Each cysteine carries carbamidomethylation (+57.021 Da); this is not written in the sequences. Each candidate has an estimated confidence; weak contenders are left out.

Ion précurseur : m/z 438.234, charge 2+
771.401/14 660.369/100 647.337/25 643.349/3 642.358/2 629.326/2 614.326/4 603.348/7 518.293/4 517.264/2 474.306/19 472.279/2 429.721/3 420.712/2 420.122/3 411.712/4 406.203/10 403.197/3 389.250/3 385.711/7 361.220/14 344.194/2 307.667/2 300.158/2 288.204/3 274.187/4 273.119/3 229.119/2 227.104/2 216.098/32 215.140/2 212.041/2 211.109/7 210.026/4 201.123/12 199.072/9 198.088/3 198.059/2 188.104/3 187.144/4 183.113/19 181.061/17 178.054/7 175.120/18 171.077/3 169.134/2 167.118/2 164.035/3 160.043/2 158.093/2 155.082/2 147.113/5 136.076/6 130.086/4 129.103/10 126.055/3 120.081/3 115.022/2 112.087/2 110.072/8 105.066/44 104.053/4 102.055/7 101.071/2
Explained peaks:
175.120 → y1 +R
274.187 → y2 +V
361.220 → y3 +S
474.306 → y4 +L
603.348 → y5 +E
660.369 → y6 +G
216.098 → b2 +SQ
273.119 → b3 +G
158.093 → y1-NH3
344.194 → y3-NH3
642.358 → y6-H2O
643.349 → y6-NH3
771.401 → y7-NH3
385.711 → y7-H2O^2+
198.088 → b2-H2O
199.072 → b2-NH3
188.104 → a2
429.721 → prec-NH3^2+
183.113 → int(LS-H2O)
201.123 → int(LS)
300.158 → int(GEL)
101.071 → imm(Q)
102.055 → imm(E)
112.087 → imm(R-NH3)
Top hit: SQGELSVR (prob. 0.99)
Chemical formula: C35H62N12O14; Matched intensity: 57%; Measured neutral mass: 874.453 Da; Order taken from the database: S1-Q2

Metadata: The sample originates from Cohnella sp. Sample conditions: strain: 56 VKM B-36720; genome: JAZDQE000000000; material: culture supernatant (secretome); extract: in-gel tryptic digest. Enzyme: trypsin. The instrument in this experiment was Q Exactive HF; ions were fragmented by HCD.